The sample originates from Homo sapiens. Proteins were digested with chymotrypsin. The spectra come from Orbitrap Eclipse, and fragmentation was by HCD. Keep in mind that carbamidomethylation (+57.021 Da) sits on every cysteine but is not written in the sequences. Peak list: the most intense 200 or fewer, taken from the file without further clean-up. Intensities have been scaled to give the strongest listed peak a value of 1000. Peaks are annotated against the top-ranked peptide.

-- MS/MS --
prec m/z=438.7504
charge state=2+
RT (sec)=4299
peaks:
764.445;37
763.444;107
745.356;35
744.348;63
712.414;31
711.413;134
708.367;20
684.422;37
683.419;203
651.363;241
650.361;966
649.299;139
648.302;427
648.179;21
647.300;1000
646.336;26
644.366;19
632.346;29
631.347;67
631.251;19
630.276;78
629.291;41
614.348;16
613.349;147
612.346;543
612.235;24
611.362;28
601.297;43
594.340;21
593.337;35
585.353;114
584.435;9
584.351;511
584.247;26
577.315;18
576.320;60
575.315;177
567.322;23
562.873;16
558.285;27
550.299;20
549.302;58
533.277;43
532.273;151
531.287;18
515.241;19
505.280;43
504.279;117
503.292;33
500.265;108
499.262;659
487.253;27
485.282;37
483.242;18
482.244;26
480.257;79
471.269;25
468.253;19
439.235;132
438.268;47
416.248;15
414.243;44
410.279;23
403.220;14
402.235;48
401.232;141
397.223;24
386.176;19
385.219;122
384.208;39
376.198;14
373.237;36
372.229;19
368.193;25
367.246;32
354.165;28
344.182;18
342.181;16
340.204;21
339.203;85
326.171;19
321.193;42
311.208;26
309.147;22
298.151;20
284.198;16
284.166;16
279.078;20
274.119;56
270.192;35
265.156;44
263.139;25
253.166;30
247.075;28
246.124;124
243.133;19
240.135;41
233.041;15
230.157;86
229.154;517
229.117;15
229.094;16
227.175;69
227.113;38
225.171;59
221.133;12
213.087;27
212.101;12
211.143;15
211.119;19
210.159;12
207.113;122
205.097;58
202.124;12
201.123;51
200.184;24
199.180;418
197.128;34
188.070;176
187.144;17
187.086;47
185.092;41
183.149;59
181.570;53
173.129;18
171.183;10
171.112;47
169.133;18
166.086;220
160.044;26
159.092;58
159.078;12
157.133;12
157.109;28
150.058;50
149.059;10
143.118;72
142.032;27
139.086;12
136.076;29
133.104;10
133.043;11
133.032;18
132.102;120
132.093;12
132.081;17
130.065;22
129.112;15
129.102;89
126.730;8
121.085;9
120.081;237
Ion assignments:
- 166.09: y1 +F
- 265.16: y2 +V
- 270.19: b2 +RL
- 385.22: b3 +D
- 499.26: b4 +N
- 612.35: b5 +I
- 711.41: b6 +V
- 253.17: b2-NH3
- 368.19: b3-NH3
- 129.11: a1
- 471.27: a4
- 584.35: a5
- 683.42: a6
- 120.08: immonium F
- 121.09: immonium F iso1
- 500.27: b4 iso1
- 585.35: a5 iso1
- 613.35: b5 iso1
- 614.35: b5 iso2
- 684.42: a6 iso1
- 712.41: b6 iso1
Interpretation: RLDNIVF [fairly high, 85%] or RLDNLVF [very low, 10%]
I/L variants: identical fragment masses.
Modified residues: none
Calculated monoisotopic mass: 875.4865 Da
Matched intensity: 28%
Bond coverage: 5 of 6
Residues whose order the peaks leave open: R1-L2